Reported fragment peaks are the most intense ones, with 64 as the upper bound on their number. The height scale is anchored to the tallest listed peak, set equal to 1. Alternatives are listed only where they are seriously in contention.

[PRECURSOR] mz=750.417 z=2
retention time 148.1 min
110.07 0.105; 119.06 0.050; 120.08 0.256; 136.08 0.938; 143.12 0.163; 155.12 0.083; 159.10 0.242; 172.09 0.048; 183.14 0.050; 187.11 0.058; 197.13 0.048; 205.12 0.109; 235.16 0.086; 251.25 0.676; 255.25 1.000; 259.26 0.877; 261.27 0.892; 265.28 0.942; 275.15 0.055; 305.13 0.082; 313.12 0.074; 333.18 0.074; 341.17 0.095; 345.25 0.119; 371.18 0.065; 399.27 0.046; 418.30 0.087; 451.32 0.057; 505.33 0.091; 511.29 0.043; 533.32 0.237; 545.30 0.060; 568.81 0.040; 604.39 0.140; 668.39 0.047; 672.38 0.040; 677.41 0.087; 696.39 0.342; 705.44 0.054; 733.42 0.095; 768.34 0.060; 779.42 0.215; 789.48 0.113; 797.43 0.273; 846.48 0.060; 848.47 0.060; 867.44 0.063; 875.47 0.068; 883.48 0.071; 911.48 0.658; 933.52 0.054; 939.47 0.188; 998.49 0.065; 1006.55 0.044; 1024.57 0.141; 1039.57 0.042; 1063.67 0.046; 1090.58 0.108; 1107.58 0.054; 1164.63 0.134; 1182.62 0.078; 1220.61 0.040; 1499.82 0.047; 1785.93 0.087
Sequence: [+304.2071]-IDYTNLTGISV
Probability: 99%
Alternative assignments: none
Chemical formula: C61[13C]7H111N13[15N]2O22; Theoretical neutral mass: 1498.8204 Da; Backbone bonds with an ion: 8 of 10; Protein match: Unconventional myosin-Ic (Myo1c, A0A8C2M4C8); Neutral mass: 1498.819 Da; Peptide ends: one end was not made by the enzyme; Order not shown by the fragments: T7-G8, S10-V11
Assigned peaks:
m/z 136.08: imm(Y)
m/z 205.12: y(2)
m/z 418.30: b(1)
m/z 505.33: a(2)
m/z 533.32: b(2)
m/z 668.39: a(3)
m/z 696.39: b(3)
m/z 779.42: b(4)-18
m/z 797.43: b(4)
m/z 883.48: a(5)
m/z 911.48: b(5)
m/z 1006.55: b(6)-18
m/z 1024.57: b(6)
m/z 1164.63: b(8)-18
m/z 1182.62: b(8)
m/z 1499.82: prec

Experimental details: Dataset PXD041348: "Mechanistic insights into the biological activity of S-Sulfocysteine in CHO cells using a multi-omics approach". The sample was taken from Cricetulus griseus. Experimental condition: run type: fraction series; strain: CHO-K1 GS; material: cells; extract: tryptic peptides, high pH reversed-phase fraction; fraction: fraction 3. Digestion protease: trypsin. Acquired on timsTOF Pro.